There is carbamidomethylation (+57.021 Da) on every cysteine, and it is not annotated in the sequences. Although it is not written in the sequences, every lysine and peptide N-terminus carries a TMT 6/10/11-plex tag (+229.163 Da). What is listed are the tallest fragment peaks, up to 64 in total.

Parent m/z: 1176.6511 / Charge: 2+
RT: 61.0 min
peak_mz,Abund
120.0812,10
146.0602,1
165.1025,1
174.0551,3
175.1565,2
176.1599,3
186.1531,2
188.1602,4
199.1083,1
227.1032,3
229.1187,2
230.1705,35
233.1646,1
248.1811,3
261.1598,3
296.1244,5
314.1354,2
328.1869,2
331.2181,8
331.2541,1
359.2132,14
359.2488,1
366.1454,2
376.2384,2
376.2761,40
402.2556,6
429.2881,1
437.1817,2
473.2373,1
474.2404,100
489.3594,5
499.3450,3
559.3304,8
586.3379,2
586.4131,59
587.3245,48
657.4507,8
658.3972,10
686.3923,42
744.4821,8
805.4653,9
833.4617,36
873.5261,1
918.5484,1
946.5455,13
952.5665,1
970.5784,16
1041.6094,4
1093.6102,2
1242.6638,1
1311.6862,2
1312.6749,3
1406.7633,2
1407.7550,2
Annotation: y1 376.28 | y2 489.36 | y3 586.41 | y4 657.45 | y5 744.48 | y6 873.53 | y7 970.58 | y8 1041.61 | y10 1406.76 | b1 359.21 | b2 474.24 | b3 587.32 | b4 686.39 | b5 833.46 | b6 946.55 | b7 1093.61 | b8 1311.69 | y1-NH3 359.25 | y7-H2O 952.57 | y9-NH3 1242.66 | a1 331.22 | a3 559.33 | a4 658.40 | a5 805.47 | a6 918.55 | int PE-CO 199.11 | int PE 227.10 | int DL 229.12 | int FI-CO 233.16 | int FI 261.16 | int PES-H2O 296.12 | int PES 314.14 | int DLV 328.19 | int FW(diox) 366.15 | int FW(diox)A 437.18 | immonium F 120.08 | tag ion 230.17 | y10 13C 1407.76
What it could be:
1. EDLVFIFW(diox)APESAPLK	probable, 90%
Modifications: dioxidation on W8
Formula: C107[13C]8H172N20[15N]2O30
Calculated mass: 2351.2819 Da
Bonds covered: 15 of 15
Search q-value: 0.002
Protein: Cofilin-2 (Cfl2, P45591)
Neutral mass: 2351.288 Da

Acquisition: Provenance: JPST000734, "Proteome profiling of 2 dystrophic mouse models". Taxonomy: Mus musculus. Conditions of this sample: strain: C57BL/6 background; material: tibialis anterior muscle; health: mixed: healthy and Duchenne muscular dystrophy models; multiplexed genotypes: wild type, mdx, mdx52 (3 mice each); fraction: IEF fraction 22. Protease for the digest: trypsin. Fragmentation was carried out by HCD, with Q Exactive as the instrument.